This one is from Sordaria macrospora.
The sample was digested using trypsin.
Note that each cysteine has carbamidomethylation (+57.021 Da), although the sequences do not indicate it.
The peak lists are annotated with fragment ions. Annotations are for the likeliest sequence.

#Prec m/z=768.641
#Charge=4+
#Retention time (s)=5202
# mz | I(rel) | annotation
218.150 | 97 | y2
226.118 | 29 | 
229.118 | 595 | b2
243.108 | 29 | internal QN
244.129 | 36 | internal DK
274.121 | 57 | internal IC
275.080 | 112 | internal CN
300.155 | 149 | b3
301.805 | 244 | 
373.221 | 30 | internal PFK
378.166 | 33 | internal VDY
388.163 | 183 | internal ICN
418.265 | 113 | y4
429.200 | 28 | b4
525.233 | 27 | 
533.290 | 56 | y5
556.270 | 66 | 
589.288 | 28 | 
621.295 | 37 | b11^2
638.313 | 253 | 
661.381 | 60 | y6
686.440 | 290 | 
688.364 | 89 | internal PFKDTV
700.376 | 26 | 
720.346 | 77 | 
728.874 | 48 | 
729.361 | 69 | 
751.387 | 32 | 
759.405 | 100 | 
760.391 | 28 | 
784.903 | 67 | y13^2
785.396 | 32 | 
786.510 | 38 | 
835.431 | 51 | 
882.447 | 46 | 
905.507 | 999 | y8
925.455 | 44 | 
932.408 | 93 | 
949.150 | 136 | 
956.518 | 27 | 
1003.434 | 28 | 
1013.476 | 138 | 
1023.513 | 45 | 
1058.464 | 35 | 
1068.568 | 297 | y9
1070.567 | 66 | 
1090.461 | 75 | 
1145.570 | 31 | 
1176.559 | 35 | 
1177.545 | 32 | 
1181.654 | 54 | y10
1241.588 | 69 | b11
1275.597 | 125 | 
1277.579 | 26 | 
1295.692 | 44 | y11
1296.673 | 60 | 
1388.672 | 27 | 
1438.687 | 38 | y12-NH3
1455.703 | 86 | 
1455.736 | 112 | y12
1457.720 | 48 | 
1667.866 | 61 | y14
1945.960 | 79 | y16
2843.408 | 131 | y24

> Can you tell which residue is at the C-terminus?
Lysine, i.e. K.

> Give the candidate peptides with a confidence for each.
  DLAEQNIDKVDYVICNLYPFKDTVAK | 0.99

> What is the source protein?
MGS-like domain-containing protein (SMACR_05730, A0A8S8ZBR0), residues 88 to 113.